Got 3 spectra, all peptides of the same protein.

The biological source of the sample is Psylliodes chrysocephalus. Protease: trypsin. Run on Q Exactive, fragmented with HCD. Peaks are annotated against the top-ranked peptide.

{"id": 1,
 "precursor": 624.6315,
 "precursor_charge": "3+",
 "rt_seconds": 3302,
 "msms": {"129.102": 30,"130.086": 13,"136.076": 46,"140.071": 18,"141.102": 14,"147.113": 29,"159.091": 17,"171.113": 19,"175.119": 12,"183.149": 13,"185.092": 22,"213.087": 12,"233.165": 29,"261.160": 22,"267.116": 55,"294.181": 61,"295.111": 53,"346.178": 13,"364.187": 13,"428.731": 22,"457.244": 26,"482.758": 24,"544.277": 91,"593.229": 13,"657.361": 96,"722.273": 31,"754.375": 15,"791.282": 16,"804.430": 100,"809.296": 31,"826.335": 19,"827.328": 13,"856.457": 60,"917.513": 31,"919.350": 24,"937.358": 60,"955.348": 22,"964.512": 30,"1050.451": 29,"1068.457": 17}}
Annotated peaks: 147.11 y1 +K | 294.18 y2 +F | 457.24 y3 +Y | 544.28 y4 +S | 657.36 y5 +L | 804.43 y6 +F | 917.51 y7 +L | 1068.46 b9 | 129.10 y1-18 | 130.09 y1-17 | 213.09 b2-18 | 593.23 b5-18 | 722.27 b6-18 | 937.36 b8-18 | 1050.45 b9-18 | 233.17 int(LF-28) | 261.16 int(LF) | 346.18 int(LSY-18) | 364.19 int(LSY) | 136.08 imm(Y)
Sequences that fit:
* ETQDHESQLFLSYFK, confident

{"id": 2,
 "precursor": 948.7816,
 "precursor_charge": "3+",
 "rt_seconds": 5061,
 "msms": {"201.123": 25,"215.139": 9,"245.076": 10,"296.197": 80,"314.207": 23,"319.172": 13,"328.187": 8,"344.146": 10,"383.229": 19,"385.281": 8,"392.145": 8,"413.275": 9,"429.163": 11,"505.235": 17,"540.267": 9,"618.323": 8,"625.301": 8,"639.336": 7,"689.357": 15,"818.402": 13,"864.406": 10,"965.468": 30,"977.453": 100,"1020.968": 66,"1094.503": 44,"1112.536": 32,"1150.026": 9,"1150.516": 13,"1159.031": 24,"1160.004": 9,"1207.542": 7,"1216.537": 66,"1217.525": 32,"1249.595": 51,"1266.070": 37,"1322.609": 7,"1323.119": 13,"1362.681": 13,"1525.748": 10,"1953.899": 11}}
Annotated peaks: 319.17 y3 +GSR | 505.24 y5 +GE | 618.32 y6 +L | 689.36 y7 +A | 818.40 y8 +E | 965.47 y9 +F | 1112.54 y10 +F | 1249.60 y11 +H | 625.30 y11(2+) | 1362.68 y12 +I | 1525.75 y13 +Y | 864.41 y15(2+) +SD | 1953.90 y17 +PE | 977.45 y17(2+) | 1020.97 y18(2+) +S | 1094.50 y19(2+) +F | 1159.03 y20(2+) +E | 1216.54 y21(2+) +D | 1266.07 y22(2+) +V | 1322.61 y23(2+) +I | 201.12 b2 +VT | 314.21 b3 +I | 413.28 b4 +V | 1150.03 y20-18(2+) | 1150.52 y20-17(2+) | 1207.54 y21-18(2+) | 296.20 b3-18 | 639.34 b6-18 | 385.28 a4 | 215.14 int(TI) | 245.08 int(DE) | 328.19 int(IVD) | 344.15 int(VDE) | 392.15 int(DEF) | 429.16 int(PESD) | 1323.12 y23(2+) 13C
Sequences that fit:
* VTIVDEFSPESDYIHFFEALGEGSR, confident

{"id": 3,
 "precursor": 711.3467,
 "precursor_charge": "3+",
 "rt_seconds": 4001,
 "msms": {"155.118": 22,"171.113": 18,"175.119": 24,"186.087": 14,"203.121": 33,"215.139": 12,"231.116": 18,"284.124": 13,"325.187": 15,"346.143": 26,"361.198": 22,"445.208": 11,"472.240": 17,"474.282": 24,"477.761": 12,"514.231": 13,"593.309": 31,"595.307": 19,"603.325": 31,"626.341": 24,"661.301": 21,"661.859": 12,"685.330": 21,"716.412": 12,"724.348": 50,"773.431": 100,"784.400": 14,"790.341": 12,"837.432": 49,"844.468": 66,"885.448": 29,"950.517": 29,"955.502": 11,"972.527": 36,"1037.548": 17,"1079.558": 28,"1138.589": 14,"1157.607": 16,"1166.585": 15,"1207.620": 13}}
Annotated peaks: 175.12 y1 +R | 361.20 y2 +W | 474.28 y3 +I | 603.33 y4 +E | 716.41 y5 +L | 773.43 y6 +G | 844.47 y7 +A | 972.53 y8 +Q | 1157.61 y10 +GQ | 231.12 b2 +VM | 346.14 b3 +D | 514.23 b5 +PA | 661.30 b6 +F | 790.34 b7 +E | 955.50 y8-17 | 477.76 y8-18(2+) | 203.12 a2 | 171.11 int(GL) | 186.09 int(NA) | 284.12 int(DPA) | 445.21 int(PAFE)
Sequences that fit:
* VMDPAFENAGQQAGLEIWR, confident
Probable co-eluting peptide: LTQELLMSLSMR (2+), giving 215.14 b2 | 472.24 b4 | 593.31 y5 | 724.35 y6 | 837.43 y7 | 950.52 y8 | 1079.56 y9 | 1207.62 y10

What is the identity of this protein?
Gelsolin-like domain-containing protein (PSYICH_LOCUS4368, A0A9P0G7W8).

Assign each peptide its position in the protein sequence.
VMDPAFENAGQQAGLEIWR (60-78), ETQDHESQLFLSYFK (154-168), VTIVDEFSPESDYIHFFEALGEGSR (264-288).

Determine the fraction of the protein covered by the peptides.
They cover 59 of 539 residues (11%).